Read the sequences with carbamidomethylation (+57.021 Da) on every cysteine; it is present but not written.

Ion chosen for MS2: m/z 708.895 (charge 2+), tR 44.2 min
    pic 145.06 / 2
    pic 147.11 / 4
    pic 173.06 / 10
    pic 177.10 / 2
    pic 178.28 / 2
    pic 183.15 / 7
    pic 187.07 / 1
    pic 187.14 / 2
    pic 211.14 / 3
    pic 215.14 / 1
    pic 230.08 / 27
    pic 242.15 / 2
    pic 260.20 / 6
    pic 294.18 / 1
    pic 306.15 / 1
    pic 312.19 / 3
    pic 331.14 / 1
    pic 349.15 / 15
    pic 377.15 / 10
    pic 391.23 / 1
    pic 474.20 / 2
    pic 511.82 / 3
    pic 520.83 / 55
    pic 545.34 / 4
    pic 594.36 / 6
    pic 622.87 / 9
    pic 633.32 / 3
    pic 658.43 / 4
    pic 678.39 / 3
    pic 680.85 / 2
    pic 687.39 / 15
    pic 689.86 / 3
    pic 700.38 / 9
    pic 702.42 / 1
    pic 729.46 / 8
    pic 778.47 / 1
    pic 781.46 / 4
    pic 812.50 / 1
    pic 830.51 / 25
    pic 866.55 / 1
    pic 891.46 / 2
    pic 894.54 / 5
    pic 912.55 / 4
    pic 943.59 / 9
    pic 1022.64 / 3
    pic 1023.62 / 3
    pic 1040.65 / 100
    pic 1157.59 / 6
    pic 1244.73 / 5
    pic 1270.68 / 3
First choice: (+43.01)-EGFPITAIREIK
Match probability: 80%
Alternatives: (+43.01)-EGFPITALREIK (10%)
Leucine and isoleucine cannot be told apart here.
Observed mass: 1415.775 Da
Fragment ions, assuming the first: a1+ = 145.06, y1+ = 147.11, b1+ = 173.06, int(PI-CO) = 183.15, int(IT-CO) = 187.14, int(PI) = 211.14, int(IT) = 215.14, b2+ = 230.08, y2+ = 260.20, int(PIT-H2O) = 294.18, int(PIT) = 312.19, a3+ = 349.15, b3+ = 377.15, b4+ = 474.20, y9-H2O++ = 511.82, y9++ = 520.83, y4+ = 545.34, y10++ = 594.36, y11++ = 622.87, y5+ = 658.43, prec-NH3++ = 700.38, y6+ = 729.46, y7-H2O+ = 812.50, y7+ = 830.51, y8+ = 943.59, y9-H2O+ = 1022.64, y9-NH3+ = 1023.62, y9+ = 1040.65, b10+ = 1157.59, y11+ = 1244.73, b11+ = 1270.68

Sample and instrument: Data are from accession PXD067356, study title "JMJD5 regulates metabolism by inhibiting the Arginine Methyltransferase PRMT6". Species listed for the study: Homo sapiens and Mus musculus. Sample conditions: genotype: JMJD5 catalytically dead mutant. Proteins were digested with trypsin. Fragmentation: HCD; instrument: Orbitrap Fusion Lumos.